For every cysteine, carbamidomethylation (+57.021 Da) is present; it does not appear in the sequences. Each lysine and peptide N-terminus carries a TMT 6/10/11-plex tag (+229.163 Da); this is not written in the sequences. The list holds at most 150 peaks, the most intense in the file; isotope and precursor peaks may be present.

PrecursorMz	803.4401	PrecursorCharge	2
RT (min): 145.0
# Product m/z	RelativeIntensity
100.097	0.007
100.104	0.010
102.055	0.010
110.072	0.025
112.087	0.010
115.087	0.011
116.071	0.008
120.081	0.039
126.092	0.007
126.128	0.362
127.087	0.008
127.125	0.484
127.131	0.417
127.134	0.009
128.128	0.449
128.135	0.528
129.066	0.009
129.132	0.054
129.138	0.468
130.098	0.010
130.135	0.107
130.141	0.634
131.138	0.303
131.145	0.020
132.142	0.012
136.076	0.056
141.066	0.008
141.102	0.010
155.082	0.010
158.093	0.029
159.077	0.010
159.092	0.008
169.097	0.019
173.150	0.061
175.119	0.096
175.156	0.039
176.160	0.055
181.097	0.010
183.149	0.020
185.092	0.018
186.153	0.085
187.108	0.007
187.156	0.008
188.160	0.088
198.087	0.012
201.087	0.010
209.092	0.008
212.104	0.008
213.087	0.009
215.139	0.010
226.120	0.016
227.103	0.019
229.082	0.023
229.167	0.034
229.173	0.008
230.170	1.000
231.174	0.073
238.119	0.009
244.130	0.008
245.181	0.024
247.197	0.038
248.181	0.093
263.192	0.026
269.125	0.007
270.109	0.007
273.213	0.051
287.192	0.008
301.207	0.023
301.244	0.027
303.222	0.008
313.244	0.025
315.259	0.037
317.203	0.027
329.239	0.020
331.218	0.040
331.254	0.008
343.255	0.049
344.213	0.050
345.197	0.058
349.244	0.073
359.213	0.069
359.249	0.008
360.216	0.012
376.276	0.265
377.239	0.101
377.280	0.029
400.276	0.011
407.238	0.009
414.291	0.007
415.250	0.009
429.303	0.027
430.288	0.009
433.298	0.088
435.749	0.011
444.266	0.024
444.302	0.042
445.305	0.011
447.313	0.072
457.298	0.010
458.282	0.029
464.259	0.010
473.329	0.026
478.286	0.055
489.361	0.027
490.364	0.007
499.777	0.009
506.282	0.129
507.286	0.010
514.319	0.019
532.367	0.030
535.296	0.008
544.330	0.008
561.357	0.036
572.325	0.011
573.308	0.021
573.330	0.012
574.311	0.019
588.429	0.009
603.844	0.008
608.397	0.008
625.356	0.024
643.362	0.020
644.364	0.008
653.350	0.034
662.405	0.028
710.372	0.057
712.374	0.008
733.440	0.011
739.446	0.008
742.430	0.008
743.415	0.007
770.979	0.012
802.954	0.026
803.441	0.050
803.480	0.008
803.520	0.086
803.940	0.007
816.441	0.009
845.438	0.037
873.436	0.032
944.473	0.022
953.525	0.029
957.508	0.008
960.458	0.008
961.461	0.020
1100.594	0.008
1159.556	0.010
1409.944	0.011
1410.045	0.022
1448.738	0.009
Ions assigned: immonium E at 102.055, immonium F at 120.081, reporter at 126.128, reporter at 127.125, reporter at 127.131, reporter at 127.134, reporter at 128.128, reporter at 128.135, reporter at 129.132, reporter at 129.138, reporter at 130.135, reporter at 130.141, reporter at 131.138, reporter at 131.145, reporter+i at 132.142, immonium Y at 136.076, cleaved tag at 230.170, cleaved tag+i at 231.174, a1 at 349.244, y1-NH3 at 359.249, y1 at 376.276, b1 at 377.239, y1+i at 377.280, y2-H2O at 429.303, y2-NH3 at 430.288, y2 at 447.313, a2 at 478.286, b2 at 506.282, b2+i at 507.286, y3-NH3 at 544.330, y3 at 561.357, a3 at 625.356, b3 at 653.350, y4 at 662.405, b4 at 710.372, y5 at 733.440, precursor^2 at 803.441, precursor^2+i at 803.940, a5 at 845.438, b5 at 873.436, b6 at 944.473, y7 at 953.525, y8 at 1100.594, b8 at 1159.556
Call: FEFGYATNAK (0.99)
Mods: only the fixed ones
Calculated monoisotopic mass: 1604.8604 Da
Error: +3.2 ppm
Matched intensity: 73%
Cleavages seen: 9 of 9
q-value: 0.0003
Residues whose order the peaks leave open: none

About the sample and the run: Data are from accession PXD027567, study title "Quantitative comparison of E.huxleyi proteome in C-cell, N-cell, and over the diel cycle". Material from Emiliania huxleyi was analysed. The sample was digested using trypsin. Instrument: Q Exactive HF (fragmentation by HCD).